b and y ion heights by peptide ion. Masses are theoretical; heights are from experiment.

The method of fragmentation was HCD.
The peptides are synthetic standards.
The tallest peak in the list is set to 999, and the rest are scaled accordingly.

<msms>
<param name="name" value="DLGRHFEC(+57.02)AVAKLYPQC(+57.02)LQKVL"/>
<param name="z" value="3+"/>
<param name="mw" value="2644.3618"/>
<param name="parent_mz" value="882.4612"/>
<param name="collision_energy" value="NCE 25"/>
<mz_array>132.102 231.170 359.265 487.324 543.743 593.277 628.796 692.843 749.385 830.917 879.443 943.473 985.550 1080.030 1144.059 1148.613 1261.697</mz_array>
<intensity_array>46 43 154 66 236 353 281 291 653 999 90 161 365 330 538 157 68</intensity_array>
<annotation>"y1" "y2" "y3" "y4" "b9(2+)" "b10(2+)" "b11(2+)" "b12(2+)" "b13(2+)" "b14(2+)" "b15(2+)" "b16(2+)" "y8" "b18(2+)" "b19(2+)" "y9" "y10"</annotation>
</msms>

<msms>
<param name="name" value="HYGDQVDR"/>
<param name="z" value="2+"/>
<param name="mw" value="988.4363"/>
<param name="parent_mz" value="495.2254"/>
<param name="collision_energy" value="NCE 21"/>
<mz_array>175.119 301.130 426.696 473.178 517.273 632.300 689.321 700.305 815.332 852.385</mz_array>
<intensity_array>198 725 78 158 204 50 999 21 170 748</intensity_array>
<annotation>"y1" "b2" "y7(2+)" "b4" "y4" "y5" "y6" "b6" "b7" "y7"</annotation>
</msms>

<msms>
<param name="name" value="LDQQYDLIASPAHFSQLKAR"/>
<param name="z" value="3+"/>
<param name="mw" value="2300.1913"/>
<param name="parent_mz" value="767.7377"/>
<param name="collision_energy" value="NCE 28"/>
<mz_array>175.119 229.118 357.177 374.251 485.235 487.335 493.780 529.299 577.825 621.341 656.860 702.426 713.402 763.326 769.944 827.457 849.494 876.410 908.989 973.018 986.553 1028.529 1037.047 1057.590 1094.561 1147.563 1154.643 1241.675 1312.712</mz_array>
<intensity_array>77 235 255 33 178 19 118 25 443 465 788 93 592 71 430 847 109 58 999 384 46 211 85 38 161 46 192 54 118</intensity_array>
<annotation>"y1" "b2" "b3" "y3" "b4" "y4" "y8(2+)" "y9(2+)" "y10(2+)" "y11(2+)" "y12(2+)" "y6" "y13(2+)" "b6" "y14(2+)" "y15(2+)" "y7" "b7" "y16(2+)" "y17(2+)" "y8" "b18(2+)" "y18(2+)" "y9" "y19(2+)" "b10" "y10" "y11" "y12"</annotation>
</msms>

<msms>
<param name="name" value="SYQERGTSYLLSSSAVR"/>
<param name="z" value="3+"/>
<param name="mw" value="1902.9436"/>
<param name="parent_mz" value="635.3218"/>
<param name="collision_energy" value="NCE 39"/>
<mz_array>175.119 251.103 274.187 345.224 379.161 432.257 519.289 606.321 664.305 693.338 719.405 822.374 827.431 832.489 909.406 1072.469 1185.553</mz_array>
<intensity_array>679 58 40 60 32 150 333 999 66 25 558 73 85 118 210 340 166</intensity_array>
<annotation>"y1" "b2" "y2" "y3" "b3" "y4" "y5" "y6" "b5" "b12(2+)" "y7" "b7" "y15(2+)" "y8" "b8" "b9" "b10"</annotation>
</msms>

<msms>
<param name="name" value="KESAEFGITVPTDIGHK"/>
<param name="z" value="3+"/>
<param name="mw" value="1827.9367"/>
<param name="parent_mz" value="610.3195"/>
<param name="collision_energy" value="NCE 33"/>
<mz_array>147.113 173.092 258.145 284.172 335.680 341.193 345.177 346.666 384.206 416.214 431.719 433.740 454.277 482.243 531.777 545.257 569.304 670.352 688.341 692.325 749.346 767.405 862.430 866.473 963.478 967.521 1062.547</mz_array>
<intensity_array>45 8 22 85 4 142 10 8 394 22 8 18 160 100 8 107 85 134 8 96 396 999 169 72 161 84 32</intensity_array>
<annotation>"y1" "b3(2+)" "b2" "y2" "y6(2+)" "y3" "b3" "b6(2+)" "y7(2+)" "b4" "b8(2+)" "y8(2+)" "y4" "b9(2+)" "b10(2+)" "b5" "y5" "y6" "b13(2+)" "b6" "b7" "y7" "b8" "y8" "b9" "y9" "b10"</annotation>
</msms>

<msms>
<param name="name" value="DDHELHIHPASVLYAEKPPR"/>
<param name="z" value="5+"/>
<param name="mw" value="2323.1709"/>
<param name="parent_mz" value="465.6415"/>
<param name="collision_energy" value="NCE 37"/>
<mz_array>175.119 249.163 272.172 349.203 368.120 369.224 430.735 497.163 497.319 499.228 547.754 583.273 610.247 626.362 626.789 697.399 973.547 997.449</mz_array>
<intensity_array>597 212 252 159 134 999 170 238 358 281 88 128 196 235 111 325 65 151</intensity_array>
<annotation>"y1" "y4(2+)" "y2" "y6(2+)" "b3" "y3" "y7(2+)" "b4" "y4" "b8(2+)" "b9(2+)" "b10(2+)" "b5" "y5" "b11(2+)" "y6" "y8" "b8"</annotation>
</msms>

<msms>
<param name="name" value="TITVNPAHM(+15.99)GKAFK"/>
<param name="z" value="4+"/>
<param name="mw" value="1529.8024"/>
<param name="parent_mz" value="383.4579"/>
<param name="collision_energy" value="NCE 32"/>
<mz_array>147.113 183.113 215.139 294.181 316.187 334.845 365.218 417.718 453.237 501.763 529.298 550.335 558.785 608.319 697.370 834.429 834.447 905.466 1002.519</mz_array>
<intensity_array>670 111 583 354 142 155 206 493 268 999 63 205 496 39 229 302 302 70 43</intensity_array>
<annotation>"y1" "y3(2+)" "b2" "y2" "b3" "y9(3+)" "y3" "y7(2+)" "y8(2+)" "y9(2+)" "b5" "y5" "y10(2+)" "y11(2+)" "y6" "y7" "b8" "y8" "y9"</annotation>
</msms>

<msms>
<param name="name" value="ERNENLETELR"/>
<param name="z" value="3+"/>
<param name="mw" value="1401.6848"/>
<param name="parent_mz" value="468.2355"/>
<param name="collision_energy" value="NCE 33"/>
<mz_array>175.119 259.650 265.122 286.151 288.203 322.143 378.685 400.194 417.246 502.256 518.293 529.237 643.279 647.336 756.363 760.420 874.463 885.406</mz_array>
<intensity_array>185 32 6 34 475 46 27 44 163 14 999 262 871 555 201 90 4 38</intensity_array>
<annotation>"y1" "y4(2+)" "b4(2+)" "b2" "y2" "b5(2+)" "b6(2+)" "b3" "y3" "y8(2+)" "y4" "b4" "b5" "y5" "b6" "y6" "y7" "b7"</annotation>
</msms>

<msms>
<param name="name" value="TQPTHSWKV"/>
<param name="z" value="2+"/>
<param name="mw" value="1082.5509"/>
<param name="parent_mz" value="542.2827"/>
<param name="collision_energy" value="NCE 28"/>
<mz_array>118.086 230.114 246.181 427.730 432.261 483.743 519.293 656.352 757.399 854.452</mz_array>
<intensity_array>13 539 36 223 21 41 32 40 24 999</intensity_array>
<annotation>"y1" "b2" "y2" "y7(2+)" "y3" "b8(2+)" "y4" "y5" "y6" "y7"</annotation>
</msms>

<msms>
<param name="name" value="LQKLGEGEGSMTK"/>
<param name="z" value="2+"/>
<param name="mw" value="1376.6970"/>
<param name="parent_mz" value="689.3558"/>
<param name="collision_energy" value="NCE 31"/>
<mz_array>147.113 242.150 248.160 335.200 370.245 379.201 466.233 483.329 523.254 568.784 652.297 709.319 838.361 895.383 1008.467 1136.562</mz_array>
<intensity_array>140 484 104 27 153 39 30 270 113 699 132 254 45 999 821 590</intensity_array>
<annotation>"y1" "b2" "y2" "b6(2+)" "b3" "y3" "y4" "b4" "y5" "y11(2+)" "y6" "y7" "y8" "y9" "y10" "y11"</annotation>
</msms>

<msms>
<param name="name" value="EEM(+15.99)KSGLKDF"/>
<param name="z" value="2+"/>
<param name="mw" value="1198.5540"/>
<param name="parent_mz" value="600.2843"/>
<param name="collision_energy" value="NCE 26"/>
<mz_array>166.086 259.092 281.113 406.128 409.208 460.231 471.242 517.745 522.292 535.763 579.314 621.255 666.346 791.360 794.441 919.455 941.476 1034.482 1070.519</mz_array>
<intensity_array>131 117 435 81 255 99 397 999 34 174 157 54 291 161 293 214 203 49 28</intensity_array>
<annotation>"y1" "b2" "y2" "b3" "y3" "b8(2+)" "y8(2+)" "b9(2+)" "y4" "y9(2+)" "y5" "b5" "y6" "b7" "y7" "b8" "y8" "b9" "y9"</annotation>
</msms>

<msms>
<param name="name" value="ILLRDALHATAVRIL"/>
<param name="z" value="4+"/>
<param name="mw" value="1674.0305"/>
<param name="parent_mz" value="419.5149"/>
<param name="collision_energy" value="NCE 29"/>
<mz_array>132.102 227.175 245.186 248.684 286.200 311.527 335.206 336.724 341.716 372.242 401.287 440.772 445.933 466.787 477.625 483.628 500.355 502.306 515.319 521.323 532.832 552.830 571.393 588.348 590.346 668.396 672.440 682.425 715.933 724.938 743.477 795.509 880.536</mz_array>
<intensity_array>19 50 8 2 3 15 6 9 8 2 45 143 57 23 233 577 98 11 336 999 17 7 187 5 9 4 347 285 3 7 297 27 12</intensity_array>
<annotation>"y1" "b2" "y2" "b4(2+)" "y5(2+)" "b8(3+)" "b9(3+)" "y6(2+)" "b6(2+)" "y7(2+)" "y3" "y8(2+)" "y12(3+)" "b8(2+)" "b13(3+)" "y13(3+)" "y4" "b9(2+)" "b14(3+)" "y14(3+)" "y10(2+)" "b10(2+)" "y5" "b11(2+)" "y11(2+)" "y12(2+)" "y6" "b6" "b13(2+)" "y13(2+)" "y7" "b7" "y8"</annotation>
</msms>